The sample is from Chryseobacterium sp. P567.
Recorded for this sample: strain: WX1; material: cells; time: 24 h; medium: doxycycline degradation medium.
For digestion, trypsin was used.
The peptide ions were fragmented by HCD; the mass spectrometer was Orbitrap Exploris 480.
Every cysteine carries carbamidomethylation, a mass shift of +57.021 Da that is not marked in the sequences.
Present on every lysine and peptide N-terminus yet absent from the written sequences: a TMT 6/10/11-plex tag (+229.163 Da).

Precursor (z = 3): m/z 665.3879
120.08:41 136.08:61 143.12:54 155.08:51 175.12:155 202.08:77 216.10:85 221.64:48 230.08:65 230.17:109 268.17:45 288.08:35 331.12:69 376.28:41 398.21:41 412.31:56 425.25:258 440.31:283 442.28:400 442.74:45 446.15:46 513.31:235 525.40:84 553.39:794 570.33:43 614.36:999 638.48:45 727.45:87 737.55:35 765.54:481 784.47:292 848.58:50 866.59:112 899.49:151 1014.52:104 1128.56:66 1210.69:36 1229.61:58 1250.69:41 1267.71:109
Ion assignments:
- 175.12: y1+
- 442.28: y4+
- 221.64: y4++
- 513.31: y5+
- 614.36: y6+
- 727.45: y7+
- 784.47: y8+
- 899.49: y9+
- 1014.52: y10+
- 1128.56: y11+
- 1229.61: y12+
- 440.31: b2+
- 553.39: b3+
- 765.54: b5+
- 866.59: b6+
- 1210.69: b9+
- 1267.71: b10+
- 425.25: y4-NH3+
- 848.58: b6-H2O+
- 1250.69: b10-NH3+
- 412.31: a2+
- 525.40: a3+
- 737.55: a5+
- 155.08: internal-PG
- 216.10: internal-TN
- 230.08: internal-ND
- 268.17: internal-PGI
- 288.08: internal-DDG
- 331.12: internal-TND
- 446.15: internal-TNDD
- 230.17: intact tag
Leading candidate: PLILVTNDDGITAPGIR
How sure: secure, 99%
Modified residues: only the fixed ones; Molecular formula: C86[13C]4H153N22[15N]O27; Error: +0.4 ppm; Share of listed intensity explained: 92%; Bond coverage: 12 of 16; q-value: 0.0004